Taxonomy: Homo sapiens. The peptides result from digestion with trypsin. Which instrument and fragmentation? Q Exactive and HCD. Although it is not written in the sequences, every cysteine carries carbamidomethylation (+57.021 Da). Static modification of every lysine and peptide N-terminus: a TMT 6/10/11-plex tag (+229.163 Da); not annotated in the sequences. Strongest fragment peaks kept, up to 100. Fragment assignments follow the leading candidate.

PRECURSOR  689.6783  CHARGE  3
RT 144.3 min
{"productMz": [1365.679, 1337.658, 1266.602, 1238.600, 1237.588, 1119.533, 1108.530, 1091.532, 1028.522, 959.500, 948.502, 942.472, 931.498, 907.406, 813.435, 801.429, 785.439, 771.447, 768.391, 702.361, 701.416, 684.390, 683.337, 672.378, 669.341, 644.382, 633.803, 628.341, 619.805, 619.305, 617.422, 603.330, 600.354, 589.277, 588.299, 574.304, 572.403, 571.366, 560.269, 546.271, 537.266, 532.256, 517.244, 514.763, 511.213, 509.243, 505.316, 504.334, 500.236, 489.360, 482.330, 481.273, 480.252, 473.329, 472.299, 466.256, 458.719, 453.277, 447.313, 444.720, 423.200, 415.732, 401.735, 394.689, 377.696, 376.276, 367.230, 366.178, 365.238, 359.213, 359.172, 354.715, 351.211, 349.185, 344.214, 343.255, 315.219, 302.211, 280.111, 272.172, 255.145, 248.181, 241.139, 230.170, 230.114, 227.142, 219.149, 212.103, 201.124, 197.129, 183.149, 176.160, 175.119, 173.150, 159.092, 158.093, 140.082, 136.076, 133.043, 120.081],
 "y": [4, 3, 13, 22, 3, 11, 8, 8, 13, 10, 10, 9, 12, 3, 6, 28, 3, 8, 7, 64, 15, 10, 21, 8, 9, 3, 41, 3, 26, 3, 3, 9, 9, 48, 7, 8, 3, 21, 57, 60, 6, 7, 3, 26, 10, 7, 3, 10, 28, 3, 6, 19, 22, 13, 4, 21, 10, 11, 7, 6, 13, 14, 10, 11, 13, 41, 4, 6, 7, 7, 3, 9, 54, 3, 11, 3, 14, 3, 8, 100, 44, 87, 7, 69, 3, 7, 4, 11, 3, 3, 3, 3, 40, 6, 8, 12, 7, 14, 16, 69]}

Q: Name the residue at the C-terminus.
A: It is arginine (R).

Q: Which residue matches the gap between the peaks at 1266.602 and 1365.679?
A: The difference is 99.077, which corresponds to valine (V), residue mass 99.068.

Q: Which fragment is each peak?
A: 175.119 is y1 +R, 272.172 is y2 +P, 532.256 is y4 +ME, 589.277 is y5 +G, 702.361 is y6 +L, 801.429 is y7 +V, 948.502 is y8 +F, 1108.530 is y9 +C, 701.416 is b4, 351.211 is b4 2+, 415.732 is b5 2+ +E, 959.500 is b6 +E, 480.252 is b6 2+, 1119.533 is b7 +C, 560.269 is b7 2+, 1266.602 is b8 +F, 633.803 is b8 2+, 1365.679 is b9 +V, 683.337 is b9 2+, 768.391 is b11 2+ +LG, 158.093 is y1-NH3, 255.145 is y2-NH3, 482.330 is b2-NH3, 684.390 is b4-NH3, 813.435 is b5-NH3, 942.472 is b6-NH3, 1091.532 is a7, 1238.600 is a8, 201.124 is int(IS), 120.081 is immonium F, 133.043 is immonium C(cam), 230.170 is whole tag

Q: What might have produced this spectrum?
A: RISDEECFVLGMEPR
Assignment confidence: 98%